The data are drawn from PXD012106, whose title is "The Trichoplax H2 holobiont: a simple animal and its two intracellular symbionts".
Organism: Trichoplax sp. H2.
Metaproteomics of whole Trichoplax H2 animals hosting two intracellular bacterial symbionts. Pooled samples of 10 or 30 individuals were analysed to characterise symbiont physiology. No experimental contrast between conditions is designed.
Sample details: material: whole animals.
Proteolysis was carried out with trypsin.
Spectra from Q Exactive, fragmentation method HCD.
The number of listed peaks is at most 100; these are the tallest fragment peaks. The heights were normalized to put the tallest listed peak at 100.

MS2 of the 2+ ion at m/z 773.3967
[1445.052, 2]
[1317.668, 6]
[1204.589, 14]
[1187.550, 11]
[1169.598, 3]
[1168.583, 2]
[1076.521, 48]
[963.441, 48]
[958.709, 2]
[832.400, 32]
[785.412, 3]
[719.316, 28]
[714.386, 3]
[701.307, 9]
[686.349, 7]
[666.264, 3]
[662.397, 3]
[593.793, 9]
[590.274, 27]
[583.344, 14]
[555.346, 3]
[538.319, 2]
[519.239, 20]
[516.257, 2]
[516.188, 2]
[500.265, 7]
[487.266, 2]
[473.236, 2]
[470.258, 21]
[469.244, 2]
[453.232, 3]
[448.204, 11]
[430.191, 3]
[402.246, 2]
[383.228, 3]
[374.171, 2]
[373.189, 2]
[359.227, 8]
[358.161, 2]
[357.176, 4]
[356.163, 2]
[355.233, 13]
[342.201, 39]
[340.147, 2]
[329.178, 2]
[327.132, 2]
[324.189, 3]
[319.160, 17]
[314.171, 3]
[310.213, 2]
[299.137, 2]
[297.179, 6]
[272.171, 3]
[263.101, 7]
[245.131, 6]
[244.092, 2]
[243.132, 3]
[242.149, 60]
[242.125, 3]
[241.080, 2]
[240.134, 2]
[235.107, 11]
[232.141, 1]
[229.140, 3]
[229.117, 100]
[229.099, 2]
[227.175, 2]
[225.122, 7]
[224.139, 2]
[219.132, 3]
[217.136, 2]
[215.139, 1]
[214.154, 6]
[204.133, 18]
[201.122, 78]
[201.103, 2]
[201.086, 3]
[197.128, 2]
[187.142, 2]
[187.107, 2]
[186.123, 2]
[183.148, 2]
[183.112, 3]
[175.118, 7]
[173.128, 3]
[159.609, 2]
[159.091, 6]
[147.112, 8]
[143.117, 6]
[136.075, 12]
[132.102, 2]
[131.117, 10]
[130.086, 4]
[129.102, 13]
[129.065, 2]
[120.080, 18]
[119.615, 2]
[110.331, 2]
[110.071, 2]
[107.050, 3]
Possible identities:
  DLLQLMIEAAEN[Deamidated]GK	99%
Mods: deamidation on N12
Theoretical neutral mass: 1544.7756 Da
Mass error: +2.1 ppm
Matched intensity: 77%
Bonds covered: 12 of 13
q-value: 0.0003
Observed mass: 1544.779 Da
Peaks accounted for:
y1: 147.112
y2: 204.133
y3: 319.160
y4: 448.204
y5: 519.239
y6: 590.274
y7: 719.316
y8: 832.400
y9: 963.441
y10: 1076.521
y11: 1204.589
y12: 1317.668
b2: 229.117
b3: 342.201
b4: 470.258
b5: 583.344
b6: 714.386
y1-18: 129.102
y1-17: 130.086
y2-18: 186.123
y2-17: 187.107
y4-18: 430.191
y7-18: 701.307
y11-17: 1187.550
y11-18(2+): 593.793
b3-18: 324.189
b4-17: 453.232
a2: 201.122
a5: 555.346
internal EA: 201.086
internal LQ-28: 214.154
internal IE-28: 215.139
internal LM-28: 217.136
internal IE-18: 225.122
internal LL: 227.175
internal LQ: 242.149
internal IE: 243.132
internal LM: 245.131
internal IEA: 314.171
internal LLQ: 355.233
internal MIE-18: 356.163
internal QLM: 373.189
internal MIE: 374.171